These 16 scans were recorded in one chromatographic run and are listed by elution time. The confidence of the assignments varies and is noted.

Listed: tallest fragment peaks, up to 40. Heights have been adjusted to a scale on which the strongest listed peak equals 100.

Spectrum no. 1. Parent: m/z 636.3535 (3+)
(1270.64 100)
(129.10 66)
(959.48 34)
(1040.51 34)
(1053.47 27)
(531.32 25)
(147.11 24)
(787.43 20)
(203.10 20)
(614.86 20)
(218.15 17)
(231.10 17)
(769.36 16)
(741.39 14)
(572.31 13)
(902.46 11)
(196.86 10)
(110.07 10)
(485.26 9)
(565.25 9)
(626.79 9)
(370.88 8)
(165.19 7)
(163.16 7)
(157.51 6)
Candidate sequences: unidentified

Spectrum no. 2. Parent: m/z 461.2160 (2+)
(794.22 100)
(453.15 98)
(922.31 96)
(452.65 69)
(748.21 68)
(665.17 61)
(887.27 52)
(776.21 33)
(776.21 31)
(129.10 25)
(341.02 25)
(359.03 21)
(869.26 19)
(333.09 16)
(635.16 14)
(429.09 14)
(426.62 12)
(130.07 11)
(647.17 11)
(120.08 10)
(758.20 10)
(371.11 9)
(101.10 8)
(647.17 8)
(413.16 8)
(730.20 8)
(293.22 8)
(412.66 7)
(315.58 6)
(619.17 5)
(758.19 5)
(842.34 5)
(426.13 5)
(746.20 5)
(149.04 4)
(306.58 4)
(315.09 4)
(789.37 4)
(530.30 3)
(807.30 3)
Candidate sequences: not identified

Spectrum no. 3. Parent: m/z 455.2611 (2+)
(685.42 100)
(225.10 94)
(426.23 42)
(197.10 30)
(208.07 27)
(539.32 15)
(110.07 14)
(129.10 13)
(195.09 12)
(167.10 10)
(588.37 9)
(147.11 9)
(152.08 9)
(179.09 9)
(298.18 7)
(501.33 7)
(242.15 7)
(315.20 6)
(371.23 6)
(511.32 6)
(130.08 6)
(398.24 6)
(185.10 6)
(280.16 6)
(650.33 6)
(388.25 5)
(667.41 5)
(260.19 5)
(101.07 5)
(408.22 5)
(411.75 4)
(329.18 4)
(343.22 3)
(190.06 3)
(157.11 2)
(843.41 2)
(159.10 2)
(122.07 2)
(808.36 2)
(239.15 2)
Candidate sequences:
- AGLSPSHLK, probability 70%
- another sequence or form, probability 30%
Fragment matches: 110.07 imm. H; 147.11 y1; 260.19 y2; 329.18 b4; 398.24 a5; 408.22 b5-H2O; 426.23 b5; 650.33 b7

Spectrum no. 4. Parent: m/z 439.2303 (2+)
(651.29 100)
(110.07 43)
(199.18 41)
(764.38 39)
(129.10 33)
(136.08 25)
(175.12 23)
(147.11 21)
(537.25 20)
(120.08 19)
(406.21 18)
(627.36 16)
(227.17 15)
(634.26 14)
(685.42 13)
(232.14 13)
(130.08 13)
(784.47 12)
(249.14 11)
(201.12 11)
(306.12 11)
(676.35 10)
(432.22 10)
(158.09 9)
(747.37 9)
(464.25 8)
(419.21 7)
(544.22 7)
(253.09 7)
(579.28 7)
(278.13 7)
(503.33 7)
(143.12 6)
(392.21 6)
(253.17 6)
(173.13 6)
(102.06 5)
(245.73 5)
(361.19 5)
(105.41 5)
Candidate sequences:
- ILNMSSGR, probability 95%
Mods: none
Precursor mass error: -3.1 ppm
Matched intensity: 45%
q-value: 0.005
Stretches of unproven order: none
Fragment matches: 158.09 y1-NH3; 175.12 y1; 199.18 a2; 227.17 b2; 232.14 y2; 406.21 y4; 537.25 y5; 634.26 y6-NH3; 651.29 y6; 764.38 y7

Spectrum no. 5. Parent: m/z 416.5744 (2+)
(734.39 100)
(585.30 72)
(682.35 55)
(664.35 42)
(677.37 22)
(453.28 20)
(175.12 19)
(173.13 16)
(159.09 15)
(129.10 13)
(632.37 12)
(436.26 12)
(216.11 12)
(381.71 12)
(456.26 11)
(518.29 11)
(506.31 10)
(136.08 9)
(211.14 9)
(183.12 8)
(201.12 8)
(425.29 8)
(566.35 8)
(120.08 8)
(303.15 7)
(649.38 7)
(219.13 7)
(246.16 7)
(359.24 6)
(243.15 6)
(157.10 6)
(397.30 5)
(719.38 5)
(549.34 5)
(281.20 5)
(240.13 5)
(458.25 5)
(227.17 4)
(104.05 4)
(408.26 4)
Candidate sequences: no reliable match

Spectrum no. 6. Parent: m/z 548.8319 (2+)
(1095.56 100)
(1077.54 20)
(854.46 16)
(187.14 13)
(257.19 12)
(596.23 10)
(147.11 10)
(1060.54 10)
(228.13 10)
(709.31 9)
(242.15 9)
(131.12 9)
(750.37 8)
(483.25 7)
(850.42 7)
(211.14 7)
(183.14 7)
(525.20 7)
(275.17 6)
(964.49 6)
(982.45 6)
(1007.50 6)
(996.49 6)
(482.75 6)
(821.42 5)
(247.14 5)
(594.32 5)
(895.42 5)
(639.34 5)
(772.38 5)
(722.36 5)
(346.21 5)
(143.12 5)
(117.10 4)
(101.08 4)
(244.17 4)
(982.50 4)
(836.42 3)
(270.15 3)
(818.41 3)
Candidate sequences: no confident match

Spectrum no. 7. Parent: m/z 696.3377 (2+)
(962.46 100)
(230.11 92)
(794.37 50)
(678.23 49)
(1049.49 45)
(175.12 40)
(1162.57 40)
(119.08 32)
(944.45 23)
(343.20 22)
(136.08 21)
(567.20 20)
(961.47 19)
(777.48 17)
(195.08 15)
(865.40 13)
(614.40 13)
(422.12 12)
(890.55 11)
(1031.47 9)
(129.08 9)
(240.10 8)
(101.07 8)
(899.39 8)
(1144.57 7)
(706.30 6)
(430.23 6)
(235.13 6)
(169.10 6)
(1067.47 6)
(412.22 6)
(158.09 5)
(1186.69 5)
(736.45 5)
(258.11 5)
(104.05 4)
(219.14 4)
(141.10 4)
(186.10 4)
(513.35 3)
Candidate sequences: no reliable match

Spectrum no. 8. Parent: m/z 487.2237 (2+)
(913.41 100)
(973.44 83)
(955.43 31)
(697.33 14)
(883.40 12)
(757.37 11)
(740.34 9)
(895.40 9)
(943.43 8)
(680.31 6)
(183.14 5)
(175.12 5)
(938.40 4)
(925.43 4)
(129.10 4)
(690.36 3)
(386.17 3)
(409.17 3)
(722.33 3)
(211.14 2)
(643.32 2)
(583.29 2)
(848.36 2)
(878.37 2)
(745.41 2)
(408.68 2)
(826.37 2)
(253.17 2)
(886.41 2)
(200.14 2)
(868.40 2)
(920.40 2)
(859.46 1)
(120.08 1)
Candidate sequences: no reliable match

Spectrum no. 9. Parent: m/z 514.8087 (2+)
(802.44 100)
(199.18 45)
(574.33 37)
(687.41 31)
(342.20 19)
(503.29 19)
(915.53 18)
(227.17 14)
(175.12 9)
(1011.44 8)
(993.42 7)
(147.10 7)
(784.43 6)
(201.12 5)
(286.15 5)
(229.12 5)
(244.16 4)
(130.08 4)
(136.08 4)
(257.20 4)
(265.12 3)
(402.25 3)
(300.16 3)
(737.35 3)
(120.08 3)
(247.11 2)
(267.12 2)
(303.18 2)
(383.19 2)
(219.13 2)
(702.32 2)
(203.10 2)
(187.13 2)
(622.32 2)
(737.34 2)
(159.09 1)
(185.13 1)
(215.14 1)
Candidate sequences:
- LLDLQALSR, probability 85%
- another sequence or form, probability 15%
Mods: none
Precursor mass error: +0.2 ppm
Matched intensity: 73%
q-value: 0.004
Protein: Dynein heavy chain 7, axonemal-like (Dnah3, A0AAD8DFR8)
Stretches of unproven order: Q5-S8
Fragment matches: 175.12 y1; 185.13 internal-AL; 199.18 a2; 227.17 b2; 229.12 internal-LD; 342.20 b3; 574.33 y5; 687.41 y6; 784.43 y7-H2O; 802.44 y7; 915.53 y8

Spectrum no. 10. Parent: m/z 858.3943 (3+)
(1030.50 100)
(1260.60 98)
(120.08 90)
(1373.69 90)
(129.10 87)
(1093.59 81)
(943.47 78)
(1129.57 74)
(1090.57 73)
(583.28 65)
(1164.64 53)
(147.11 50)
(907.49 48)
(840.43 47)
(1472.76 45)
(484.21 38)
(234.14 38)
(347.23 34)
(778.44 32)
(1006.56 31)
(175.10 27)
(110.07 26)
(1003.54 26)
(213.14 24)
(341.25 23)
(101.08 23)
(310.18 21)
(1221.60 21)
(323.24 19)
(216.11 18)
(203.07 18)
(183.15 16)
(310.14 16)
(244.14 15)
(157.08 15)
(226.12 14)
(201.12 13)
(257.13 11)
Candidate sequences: not identified

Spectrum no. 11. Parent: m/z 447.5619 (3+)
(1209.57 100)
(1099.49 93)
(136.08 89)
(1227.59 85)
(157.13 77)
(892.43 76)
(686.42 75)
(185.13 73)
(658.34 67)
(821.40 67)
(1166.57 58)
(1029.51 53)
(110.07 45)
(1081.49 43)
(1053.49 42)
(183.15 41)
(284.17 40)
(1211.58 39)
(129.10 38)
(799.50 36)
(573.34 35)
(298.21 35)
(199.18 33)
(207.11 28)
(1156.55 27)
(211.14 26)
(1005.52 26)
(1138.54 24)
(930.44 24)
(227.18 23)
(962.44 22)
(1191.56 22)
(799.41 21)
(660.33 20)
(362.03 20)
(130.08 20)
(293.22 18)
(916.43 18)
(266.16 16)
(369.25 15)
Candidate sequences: no peptide assigned

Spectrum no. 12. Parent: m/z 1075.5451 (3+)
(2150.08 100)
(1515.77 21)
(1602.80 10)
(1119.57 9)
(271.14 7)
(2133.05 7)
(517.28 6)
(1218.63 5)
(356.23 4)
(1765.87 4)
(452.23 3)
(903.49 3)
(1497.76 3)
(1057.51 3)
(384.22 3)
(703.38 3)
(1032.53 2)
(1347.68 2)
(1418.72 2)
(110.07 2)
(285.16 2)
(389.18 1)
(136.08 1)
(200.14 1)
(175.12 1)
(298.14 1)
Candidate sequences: unassigned

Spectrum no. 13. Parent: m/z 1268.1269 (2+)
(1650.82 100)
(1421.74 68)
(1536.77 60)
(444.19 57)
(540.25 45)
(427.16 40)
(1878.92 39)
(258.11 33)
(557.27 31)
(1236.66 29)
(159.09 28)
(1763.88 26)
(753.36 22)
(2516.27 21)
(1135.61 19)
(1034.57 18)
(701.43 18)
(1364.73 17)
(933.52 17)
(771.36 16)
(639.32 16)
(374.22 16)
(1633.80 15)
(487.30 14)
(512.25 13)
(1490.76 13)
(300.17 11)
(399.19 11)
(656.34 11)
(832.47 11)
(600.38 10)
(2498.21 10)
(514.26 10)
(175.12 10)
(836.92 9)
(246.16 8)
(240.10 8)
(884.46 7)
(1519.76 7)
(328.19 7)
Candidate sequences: no reliable match

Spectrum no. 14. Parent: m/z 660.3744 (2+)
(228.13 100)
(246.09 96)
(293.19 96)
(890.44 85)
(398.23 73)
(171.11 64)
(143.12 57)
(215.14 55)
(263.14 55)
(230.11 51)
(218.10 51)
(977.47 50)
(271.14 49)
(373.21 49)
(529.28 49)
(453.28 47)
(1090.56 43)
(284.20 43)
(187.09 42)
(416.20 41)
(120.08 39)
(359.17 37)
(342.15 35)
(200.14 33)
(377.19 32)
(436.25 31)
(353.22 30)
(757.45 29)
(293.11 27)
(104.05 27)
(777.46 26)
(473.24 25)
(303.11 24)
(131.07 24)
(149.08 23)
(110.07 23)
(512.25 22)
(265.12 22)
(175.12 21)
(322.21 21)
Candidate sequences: no reliable match

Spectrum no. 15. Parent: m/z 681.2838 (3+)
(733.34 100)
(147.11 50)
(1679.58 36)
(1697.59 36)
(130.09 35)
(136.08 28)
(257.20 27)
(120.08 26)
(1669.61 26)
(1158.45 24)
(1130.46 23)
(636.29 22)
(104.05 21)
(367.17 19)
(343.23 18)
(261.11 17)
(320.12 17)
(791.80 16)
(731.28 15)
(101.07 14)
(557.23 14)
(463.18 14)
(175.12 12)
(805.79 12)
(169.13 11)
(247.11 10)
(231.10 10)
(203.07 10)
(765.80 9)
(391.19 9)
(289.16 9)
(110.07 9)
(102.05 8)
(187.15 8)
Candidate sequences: no confident match

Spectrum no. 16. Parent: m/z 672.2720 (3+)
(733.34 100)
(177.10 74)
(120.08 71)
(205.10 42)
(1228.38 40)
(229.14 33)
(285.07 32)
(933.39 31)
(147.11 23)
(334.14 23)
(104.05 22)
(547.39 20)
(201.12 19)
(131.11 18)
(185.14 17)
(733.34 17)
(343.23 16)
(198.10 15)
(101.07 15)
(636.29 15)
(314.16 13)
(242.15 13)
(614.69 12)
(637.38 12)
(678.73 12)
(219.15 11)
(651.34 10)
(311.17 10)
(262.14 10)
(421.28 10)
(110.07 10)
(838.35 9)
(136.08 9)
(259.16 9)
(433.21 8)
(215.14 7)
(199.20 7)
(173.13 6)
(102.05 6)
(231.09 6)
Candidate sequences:
- GFEVILQSC[Methylthio]C[Methylthio]HDDDVDK, probability 90%
Mods: methylthio (MMTS) blocking on C9 and methylthio (MMTS) blocking on C10
Precursor mass error: +0.1 ppm
Matched intensity: 38%
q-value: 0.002
Protein: Serum albumin 2 (EOD39_11471, A0A662YVA5)
Stretches of unproven order: G1-F2, S8-V15, D16-K17
Fragment matches: 101.07 imm. Q; 110.07 imm. H; 120.08 imm. F; 177.10 a2; 205.10 b2; 262.14 y2; 334.14 b3; 433.21 b4; 614.69 y10²⁺; 678.73 y11²⁺; 1228.38 y10

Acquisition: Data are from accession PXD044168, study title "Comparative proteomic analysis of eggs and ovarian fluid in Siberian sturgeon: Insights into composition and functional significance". Taxon: Acipenser baerii. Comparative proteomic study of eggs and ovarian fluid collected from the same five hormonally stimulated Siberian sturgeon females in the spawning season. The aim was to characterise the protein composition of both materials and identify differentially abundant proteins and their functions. Egg proteins extracted in urea/CHAPS lysis buffer; FASP digestion with TCEP/MMTS and trypsin; Evosep One 88 min gradient on C18 AQ column; Orbitrap Exploris 480 data-dependent acquisition, top 40, HCD NCE 30%. The digesting enzyme was trypsin. Instrument of acquisition: Orbitrap Exploris 480.